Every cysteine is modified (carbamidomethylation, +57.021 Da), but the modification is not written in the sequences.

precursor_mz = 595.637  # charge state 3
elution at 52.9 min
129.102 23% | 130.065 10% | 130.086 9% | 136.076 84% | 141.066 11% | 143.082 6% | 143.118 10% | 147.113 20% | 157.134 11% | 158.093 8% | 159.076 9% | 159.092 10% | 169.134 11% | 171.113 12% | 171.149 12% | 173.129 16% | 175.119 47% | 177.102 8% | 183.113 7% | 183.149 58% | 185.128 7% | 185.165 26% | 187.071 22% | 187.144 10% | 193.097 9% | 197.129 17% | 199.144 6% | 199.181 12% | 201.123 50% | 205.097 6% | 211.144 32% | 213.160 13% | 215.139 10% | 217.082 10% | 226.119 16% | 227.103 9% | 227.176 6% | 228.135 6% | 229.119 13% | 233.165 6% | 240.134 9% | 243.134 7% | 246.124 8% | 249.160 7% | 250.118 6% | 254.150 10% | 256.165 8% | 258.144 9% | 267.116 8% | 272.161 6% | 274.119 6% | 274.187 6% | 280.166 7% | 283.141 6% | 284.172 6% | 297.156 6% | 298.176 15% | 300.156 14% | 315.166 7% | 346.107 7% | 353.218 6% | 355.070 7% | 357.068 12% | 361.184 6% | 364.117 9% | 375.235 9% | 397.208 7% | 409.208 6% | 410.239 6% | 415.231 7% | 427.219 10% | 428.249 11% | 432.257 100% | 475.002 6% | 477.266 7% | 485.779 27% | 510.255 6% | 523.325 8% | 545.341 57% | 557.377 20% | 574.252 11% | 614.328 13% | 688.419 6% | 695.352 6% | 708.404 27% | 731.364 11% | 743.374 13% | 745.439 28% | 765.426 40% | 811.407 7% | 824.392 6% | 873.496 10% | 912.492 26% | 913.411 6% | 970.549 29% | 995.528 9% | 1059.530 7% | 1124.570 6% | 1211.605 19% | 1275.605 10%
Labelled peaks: 175.12 y1; 375.24 y3; 432.26 y4; 545.34 y5; 708.40 y6; 765.43 y7; 912.49 y8; 1059.53 y9; 1275.61 y11; 743.37 y13(2+); 187.07 b2; 300.16 b3; 397.21 b4; 158.09 y1-NH3; 415.23 y4-NH3; 995.53 y9-CH4SO; 1124.57 y10-CH4SO; 1211.61 y11-CH4SO; 159.08 a2; 272.16 a3; 240.13 internal-IGS-H2O; 258.14 internal-IGS; 280.17 internal-PLS-H2O; 298.18 internal-PLS; 346.11 internal-SEM[Oxidation]-H2O; 364.12 internal-SEM[Oxidation]; 427.22 internal-PLSE; 574.25 internal-PLSEM[Oxidation]; 136.08 Imm-Y
Possible peptides:
1. ADIPLSEM[Oxidation]FGYIGSLR (99%)
Chemical formula: C80H125N19O25S; Calculated mass: 1783.8815 Da; Intensity explained: 42%; Bonds covered: 12 of 15; Organism: Aliivibrio salmonicida; Precursor neutral mass: 1783.889 Da

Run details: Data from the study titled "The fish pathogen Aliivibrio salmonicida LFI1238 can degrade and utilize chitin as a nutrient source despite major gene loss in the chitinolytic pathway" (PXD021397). Source organism: Aliivibrio salmonicida LFI1238. Recorded for this sample: strain: LFI1238; medium: minimal medium with 1% beta-chitin as sole carbon source; time: mid-exponential phase. Digestion was done with trypsin. MS2 spectra: HCD, acquired on Q Exactive.